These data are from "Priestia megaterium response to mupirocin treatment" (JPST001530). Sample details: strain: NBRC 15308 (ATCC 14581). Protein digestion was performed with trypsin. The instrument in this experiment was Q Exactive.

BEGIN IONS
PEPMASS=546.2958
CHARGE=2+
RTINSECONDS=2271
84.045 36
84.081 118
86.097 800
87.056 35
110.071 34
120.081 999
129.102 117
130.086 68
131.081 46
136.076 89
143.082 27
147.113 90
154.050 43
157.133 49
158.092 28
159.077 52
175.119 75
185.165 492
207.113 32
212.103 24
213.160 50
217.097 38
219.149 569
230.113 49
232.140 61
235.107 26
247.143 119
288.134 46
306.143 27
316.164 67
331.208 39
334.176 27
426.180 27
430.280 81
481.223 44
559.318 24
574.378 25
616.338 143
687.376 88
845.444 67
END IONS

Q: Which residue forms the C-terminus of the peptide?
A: Arginine (R)

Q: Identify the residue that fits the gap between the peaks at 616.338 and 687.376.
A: The residue mass of alanine (A) is 71.037, which matches the gap of 71.038.

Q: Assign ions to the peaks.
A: 175.119: y1 +R; 232.140: y2 +G; 331.208: y3 +V; 430.280: y4 +V; 559.318: y5 +E; 616.338: y6 +G; 687.376: y7 +A; 845.444: y9 +SA; 247.143: b2 +VF; 334.176: b3 +S; 158.092: y1-NH3; 316.164: b3-H2O; 219.149: a2; 131.081: internal-SA-CO; 143.082: internal-AA; 159.077: internal-SA; 207.113: internal-FS-CO; 212.103: internal-SAA-H2O; 217.097: internal-FS-H2O; 230.113: internal-SAA; 235.107: internal-FS; 288.134: internal-FSA-H2O; 306.143: internal-FSA; 84.045: imm. E-H2O; 120.081: imm. F

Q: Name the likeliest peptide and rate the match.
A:
* VFSAAGEVVGR	99%

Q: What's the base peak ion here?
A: The ion imm. F accounts for m/z 120.081: the immonium ion of phenylalanine.